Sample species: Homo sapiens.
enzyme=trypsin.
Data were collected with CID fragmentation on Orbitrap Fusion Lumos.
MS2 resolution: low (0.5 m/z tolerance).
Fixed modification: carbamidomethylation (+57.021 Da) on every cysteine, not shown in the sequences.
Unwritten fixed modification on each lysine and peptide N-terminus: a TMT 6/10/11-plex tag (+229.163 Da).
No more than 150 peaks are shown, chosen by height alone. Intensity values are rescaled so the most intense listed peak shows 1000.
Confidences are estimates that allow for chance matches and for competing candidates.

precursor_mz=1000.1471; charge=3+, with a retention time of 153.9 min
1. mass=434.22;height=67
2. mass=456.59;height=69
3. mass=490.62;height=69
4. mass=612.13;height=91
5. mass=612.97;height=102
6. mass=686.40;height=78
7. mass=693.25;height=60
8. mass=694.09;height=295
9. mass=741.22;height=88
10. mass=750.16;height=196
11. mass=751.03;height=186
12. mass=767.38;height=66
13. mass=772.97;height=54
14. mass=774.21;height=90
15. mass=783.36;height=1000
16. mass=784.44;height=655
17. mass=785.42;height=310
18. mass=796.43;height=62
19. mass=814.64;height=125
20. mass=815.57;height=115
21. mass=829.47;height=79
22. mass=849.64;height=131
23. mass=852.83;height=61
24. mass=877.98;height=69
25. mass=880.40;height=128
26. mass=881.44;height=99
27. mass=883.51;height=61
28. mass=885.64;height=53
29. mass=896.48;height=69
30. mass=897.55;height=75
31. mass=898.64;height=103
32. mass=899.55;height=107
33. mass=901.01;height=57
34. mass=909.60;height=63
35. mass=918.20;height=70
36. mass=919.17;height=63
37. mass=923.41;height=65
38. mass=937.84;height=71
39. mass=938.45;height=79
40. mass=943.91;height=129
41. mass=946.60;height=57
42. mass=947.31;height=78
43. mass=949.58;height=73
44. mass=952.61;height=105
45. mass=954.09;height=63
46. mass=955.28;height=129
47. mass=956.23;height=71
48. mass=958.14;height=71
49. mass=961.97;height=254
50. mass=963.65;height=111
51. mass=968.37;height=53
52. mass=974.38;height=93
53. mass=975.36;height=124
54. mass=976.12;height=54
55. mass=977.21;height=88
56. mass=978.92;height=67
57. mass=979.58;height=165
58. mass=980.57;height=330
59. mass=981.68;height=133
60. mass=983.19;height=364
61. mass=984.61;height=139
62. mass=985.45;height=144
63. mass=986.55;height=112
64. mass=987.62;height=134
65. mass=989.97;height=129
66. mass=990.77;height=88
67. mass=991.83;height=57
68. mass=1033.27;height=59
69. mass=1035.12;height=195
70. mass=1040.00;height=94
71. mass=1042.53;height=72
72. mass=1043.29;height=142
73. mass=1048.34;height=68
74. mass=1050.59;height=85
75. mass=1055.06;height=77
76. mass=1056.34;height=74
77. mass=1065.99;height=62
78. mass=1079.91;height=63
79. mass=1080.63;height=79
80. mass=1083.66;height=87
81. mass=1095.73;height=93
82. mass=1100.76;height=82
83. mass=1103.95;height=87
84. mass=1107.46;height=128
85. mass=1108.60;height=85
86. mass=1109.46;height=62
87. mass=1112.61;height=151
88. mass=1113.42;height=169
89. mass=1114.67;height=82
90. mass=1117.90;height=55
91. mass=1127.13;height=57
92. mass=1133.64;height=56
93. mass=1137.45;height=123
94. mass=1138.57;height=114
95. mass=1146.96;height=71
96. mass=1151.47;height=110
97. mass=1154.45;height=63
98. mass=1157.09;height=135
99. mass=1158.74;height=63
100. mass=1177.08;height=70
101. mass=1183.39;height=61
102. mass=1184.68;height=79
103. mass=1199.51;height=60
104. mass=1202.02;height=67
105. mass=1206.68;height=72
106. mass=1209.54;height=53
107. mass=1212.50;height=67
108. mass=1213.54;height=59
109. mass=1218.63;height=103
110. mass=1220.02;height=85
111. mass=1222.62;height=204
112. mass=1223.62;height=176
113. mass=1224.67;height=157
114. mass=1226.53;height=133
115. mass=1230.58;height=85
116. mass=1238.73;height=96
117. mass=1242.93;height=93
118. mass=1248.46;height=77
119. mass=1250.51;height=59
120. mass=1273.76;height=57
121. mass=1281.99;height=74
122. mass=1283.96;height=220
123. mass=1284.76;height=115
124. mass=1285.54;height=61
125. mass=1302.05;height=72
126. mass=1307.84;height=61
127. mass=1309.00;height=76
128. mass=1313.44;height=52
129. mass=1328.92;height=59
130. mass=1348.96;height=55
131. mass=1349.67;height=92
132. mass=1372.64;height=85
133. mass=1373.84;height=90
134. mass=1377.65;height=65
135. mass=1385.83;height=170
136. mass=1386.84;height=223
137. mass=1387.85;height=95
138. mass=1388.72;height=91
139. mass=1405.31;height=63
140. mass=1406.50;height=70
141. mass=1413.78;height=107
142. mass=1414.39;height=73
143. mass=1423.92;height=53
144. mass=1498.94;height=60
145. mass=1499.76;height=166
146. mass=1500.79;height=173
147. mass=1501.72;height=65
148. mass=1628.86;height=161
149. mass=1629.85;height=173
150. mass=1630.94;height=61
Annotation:
434.22 y3
783.36 y6
784.44 y6 isotope
814.64 b11++
896.48 y7
943.91 b13++
946.60 y15++
979.58 b6
983.19 y8
1107.46 b7
1112.61 y9
1157.09 b17++
1222.62 b8
1223.62 b8 isotope
1385.83 b9
1498.94 b10
1500.79 y12
1501.72 y12 isotope
Peptide call: LLTCYVQDYLECVESLPHDMQR
ID confidence: 0.90
Could also be: -
Molecular formula: C127[13C]4H205N32[15N]O41S3
Theoretical neutral mass: 2997.4237 Da
Precursor error: -1.4 ppm
Explained intensity: 24%
Species: Homo sapiens
Stretches of unproven order: L1-V6, C12-V13, H18-D19, M20-R22